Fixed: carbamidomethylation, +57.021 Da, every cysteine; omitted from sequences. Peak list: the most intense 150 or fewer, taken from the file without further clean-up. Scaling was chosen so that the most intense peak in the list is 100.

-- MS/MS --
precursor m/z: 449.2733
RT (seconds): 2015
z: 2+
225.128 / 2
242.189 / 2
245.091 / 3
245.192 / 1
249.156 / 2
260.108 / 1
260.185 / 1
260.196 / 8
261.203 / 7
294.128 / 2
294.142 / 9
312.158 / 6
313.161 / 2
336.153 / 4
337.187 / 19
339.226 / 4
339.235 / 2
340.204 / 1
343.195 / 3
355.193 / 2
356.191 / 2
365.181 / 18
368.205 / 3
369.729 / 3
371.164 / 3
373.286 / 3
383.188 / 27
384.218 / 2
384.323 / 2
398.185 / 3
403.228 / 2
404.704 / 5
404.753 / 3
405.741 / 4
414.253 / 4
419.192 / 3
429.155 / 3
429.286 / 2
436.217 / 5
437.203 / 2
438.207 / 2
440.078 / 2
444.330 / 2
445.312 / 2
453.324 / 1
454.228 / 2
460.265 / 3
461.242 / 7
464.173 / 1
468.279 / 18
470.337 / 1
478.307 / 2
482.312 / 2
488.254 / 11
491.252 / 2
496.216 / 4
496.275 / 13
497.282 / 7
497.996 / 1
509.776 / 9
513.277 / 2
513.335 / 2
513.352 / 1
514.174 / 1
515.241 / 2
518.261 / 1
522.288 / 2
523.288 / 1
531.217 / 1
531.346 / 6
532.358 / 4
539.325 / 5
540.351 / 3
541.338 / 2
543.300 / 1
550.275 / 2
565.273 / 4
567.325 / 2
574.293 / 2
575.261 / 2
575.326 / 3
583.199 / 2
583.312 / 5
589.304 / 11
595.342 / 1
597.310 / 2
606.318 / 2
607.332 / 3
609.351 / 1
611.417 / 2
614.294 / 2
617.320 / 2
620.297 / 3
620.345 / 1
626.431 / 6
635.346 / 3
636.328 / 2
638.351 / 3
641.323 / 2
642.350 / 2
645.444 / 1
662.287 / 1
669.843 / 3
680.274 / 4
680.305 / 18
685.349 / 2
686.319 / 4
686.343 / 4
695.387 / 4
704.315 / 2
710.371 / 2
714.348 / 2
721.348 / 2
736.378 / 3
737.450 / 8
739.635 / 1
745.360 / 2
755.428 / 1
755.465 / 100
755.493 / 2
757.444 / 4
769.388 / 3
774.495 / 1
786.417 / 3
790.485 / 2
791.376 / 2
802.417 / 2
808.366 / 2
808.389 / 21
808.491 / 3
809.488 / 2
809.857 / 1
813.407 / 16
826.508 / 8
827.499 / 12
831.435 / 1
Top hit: AVADAPLLK - low / AVADAPLIK - very low / AAVDAPLLK - very low
Observed mass: 896.532 Da
Fragment assignments for the first candidate:
y2 260.196
y3 373.286
y8-H2O++ 404.753
y4 470.337
b7-H2O 620.345
b7 638.351
y8-H2O 808.491
y8-H2O isotope 809.488
y8 826.508

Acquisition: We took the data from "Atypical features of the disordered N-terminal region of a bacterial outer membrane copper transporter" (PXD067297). Organism of origin: Caulobacter vibrioides NA1000. Sample details: strain: NA1000; medium: PYE. Proteins were subjected to digestion with trypsin. MS instrument: timsTOF Pro.